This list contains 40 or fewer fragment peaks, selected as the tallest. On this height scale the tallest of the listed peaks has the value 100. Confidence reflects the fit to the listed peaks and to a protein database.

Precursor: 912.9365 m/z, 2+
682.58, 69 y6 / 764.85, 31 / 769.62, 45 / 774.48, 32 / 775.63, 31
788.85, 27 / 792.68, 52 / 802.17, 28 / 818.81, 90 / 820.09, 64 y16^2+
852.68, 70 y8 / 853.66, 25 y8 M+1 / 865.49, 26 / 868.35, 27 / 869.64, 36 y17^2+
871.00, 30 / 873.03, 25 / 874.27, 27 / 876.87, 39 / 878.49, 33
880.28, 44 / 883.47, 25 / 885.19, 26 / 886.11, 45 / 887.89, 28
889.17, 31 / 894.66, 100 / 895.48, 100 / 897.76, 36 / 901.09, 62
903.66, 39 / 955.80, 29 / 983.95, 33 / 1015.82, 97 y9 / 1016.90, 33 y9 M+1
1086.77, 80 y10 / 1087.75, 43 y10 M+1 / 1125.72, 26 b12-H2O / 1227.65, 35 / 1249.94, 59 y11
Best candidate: SVGSGSTYAYGILDSGYK, likely, 80%
Precursor neutral mass: 1823.858 Da

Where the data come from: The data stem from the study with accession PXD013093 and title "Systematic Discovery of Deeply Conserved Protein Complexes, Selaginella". In terms of species, the sample is from Selaginella moellendorffii. The digesting enzyme was trypsin. The mass spectrometer used for acquisition was Orbitrap Fusion Lumos. Expect fragment mass errors of up to 0.5 m/z.